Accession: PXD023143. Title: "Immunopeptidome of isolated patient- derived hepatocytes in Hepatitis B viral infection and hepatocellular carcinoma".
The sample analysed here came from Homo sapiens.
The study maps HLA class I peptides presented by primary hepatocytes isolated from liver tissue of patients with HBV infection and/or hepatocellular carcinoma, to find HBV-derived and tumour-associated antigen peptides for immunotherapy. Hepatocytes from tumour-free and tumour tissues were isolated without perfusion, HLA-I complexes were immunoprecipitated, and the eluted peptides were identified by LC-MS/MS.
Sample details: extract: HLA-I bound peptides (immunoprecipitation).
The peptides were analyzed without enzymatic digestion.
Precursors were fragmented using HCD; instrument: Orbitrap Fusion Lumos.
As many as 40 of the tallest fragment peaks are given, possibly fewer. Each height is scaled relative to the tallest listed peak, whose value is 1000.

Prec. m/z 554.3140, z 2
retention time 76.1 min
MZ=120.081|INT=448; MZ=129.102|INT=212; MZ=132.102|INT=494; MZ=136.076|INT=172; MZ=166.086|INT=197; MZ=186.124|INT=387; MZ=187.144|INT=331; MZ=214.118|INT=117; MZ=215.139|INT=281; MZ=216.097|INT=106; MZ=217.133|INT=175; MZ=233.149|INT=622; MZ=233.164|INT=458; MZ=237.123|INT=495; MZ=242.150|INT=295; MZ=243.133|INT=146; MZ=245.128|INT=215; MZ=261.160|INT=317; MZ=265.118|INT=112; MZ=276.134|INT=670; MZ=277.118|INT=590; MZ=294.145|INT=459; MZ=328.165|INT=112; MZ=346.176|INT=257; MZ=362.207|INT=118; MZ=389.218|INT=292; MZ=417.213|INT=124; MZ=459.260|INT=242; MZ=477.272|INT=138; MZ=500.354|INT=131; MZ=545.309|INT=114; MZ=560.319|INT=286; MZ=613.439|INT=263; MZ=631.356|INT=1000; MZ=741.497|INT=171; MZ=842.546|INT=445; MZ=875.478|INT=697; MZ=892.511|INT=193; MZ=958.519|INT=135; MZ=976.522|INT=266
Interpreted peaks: {"132.102": "y1 +I", "233.149": "y2 +T", "477.272": "y4 +PF", "560.319": "b5", "631.356": "b6 +A", "875.478": "b8 +PF", "976.522": "b9 +T", "215.139": "y2-H2O", "362.207": "y3-H2O", "459.260": "y4-H2O", "958.519": "b9-H2O", "545.309": "parent-H2O(2+)", "328.165": "int. PFT-H2O", "346.176": "int. PFT", "417.213": "int. APFT", "120.081": "immonium F"}
Putative peptide: KQFGVAPFTI
Chance of being right: 0.90
PTMs: none; Molecular formula: C54H82N12O13; Calculated monoisotopic mass: 1106.6124 Da; Share of listed intensity explained: 43%; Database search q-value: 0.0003; Source protein: Collagen alpha-3(VI) chain (COL6A3, P12111); Protein's organism: Homo sapiens; Observed mass: 1106.613 Da; Stretches of unproven order: K1-V5, P7-F8